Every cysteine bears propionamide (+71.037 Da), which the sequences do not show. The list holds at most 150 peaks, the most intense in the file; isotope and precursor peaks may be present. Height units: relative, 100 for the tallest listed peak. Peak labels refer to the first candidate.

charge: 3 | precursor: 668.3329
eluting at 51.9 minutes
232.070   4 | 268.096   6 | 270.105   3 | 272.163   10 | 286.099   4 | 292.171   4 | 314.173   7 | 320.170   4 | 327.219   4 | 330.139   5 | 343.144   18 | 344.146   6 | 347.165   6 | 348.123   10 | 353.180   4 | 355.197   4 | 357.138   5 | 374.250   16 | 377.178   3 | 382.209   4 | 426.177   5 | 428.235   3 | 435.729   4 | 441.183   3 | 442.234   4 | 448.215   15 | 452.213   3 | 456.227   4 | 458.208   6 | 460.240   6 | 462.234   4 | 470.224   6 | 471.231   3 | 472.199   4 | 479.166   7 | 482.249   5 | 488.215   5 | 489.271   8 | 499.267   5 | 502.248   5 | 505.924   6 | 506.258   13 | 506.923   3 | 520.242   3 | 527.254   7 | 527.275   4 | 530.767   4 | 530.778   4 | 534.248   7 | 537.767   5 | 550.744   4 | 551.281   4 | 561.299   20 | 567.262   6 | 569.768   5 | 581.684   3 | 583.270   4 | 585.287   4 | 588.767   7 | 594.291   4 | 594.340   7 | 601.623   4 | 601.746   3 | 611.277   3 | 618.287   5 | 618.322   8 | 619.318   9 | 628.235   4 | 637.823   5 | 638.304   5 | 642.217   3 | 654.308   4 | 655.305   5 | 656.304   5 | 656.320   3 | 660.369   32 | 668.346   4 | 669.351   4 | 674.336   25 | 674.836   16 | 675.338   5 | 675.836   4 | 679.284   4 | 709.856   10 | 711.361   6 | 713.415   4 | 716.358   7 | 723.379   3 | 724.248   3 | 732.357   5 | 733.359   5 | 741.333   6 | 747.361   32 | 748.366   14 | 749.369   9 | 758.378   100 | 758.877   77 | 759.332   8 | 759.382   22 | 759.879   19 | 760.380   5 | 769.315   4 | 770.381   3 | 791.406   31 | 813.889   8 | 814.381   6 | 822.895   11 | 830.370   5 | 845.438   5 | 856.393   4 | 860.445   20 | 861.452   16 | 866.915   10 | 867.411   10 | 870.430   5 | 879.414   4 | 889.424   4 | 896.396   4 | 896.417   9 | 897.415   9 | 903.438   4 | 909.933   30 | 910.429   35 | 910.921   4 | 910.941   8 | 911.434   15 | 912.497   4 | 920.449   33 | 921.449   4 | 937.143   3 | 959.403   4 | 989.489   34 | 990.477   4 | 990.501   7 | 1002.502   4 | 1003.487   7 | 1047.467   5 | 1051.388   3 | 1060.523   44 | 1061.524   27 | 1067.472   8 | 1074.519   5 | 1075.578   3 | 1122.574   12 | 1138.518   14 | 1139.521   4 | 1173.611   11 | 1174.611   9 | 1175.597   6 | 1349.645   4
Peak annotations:
- y13^2, 758.378
- y13^2 isotope, 758.877
- y9, 1060.523
- y16^2 isotope, 910.429
- y8, 989.489
- y6, 747.361
- y16^2, 909.933
- y9 isotope, 1061.524
- y11^2, 674.336
- y13^2 2nd isotope, 759.382
- y7, 860.445
- y13^2 3rd isotope, 759.879
- PAC internal, 343.144
- y7 isotope, 861.452
- y3, 374.250
- y11^2 isotope, 674.836
- y6 isotope, 748.366
- y10, 1173.611
- y14^2, 822.895
- b3, 272.163
- y12^2, 709.856
- y10 isotope, 1174.611
- y6 2nd isotope, 749.369
- y14-18^2, 813.889
- y4, 489.271
- y5, 618.322
- LAE internal, 314.173
- PAC internal isotope, 344.146
- y14-17^2, 814.381
- b5-18, 470.224
- b7-18, 638.304
- PACLAE internal, 656.304
- CLAE internal, 488.215
- b8, 830.370
- y11^2 2nd isotope, 675.338
- b6, 585.287
- b16^2, 879.414
- PACL internal, 456.227
- y9^2, 530.767
- y11^2 3rd isotope, 675.836
- b7, 656.320
- b5-18 isotope, 471.231
Match: ALSSEPACLAEIEEDKAR, probability 0.99
PTMs: only the fixed ones
Formula: C83H139N23O32S
Calculated monoisotopic mass: 2001.9677 Da
Mass error: +4.6 ppm
Share of listed intensity explained: 52%
Protein's organism: Homo sapiens

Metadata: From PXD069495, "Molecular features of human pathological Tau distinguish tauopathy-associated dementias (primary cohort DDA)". The biological material was derived from Homo sapiens. Conditions of this sample: material: cerebral cortex; clinical group: chronic traumatic encephalopathy; extract: sarkosyl-insoluble fraction. The protease used was trypsin. The data come from timsTOF Pro.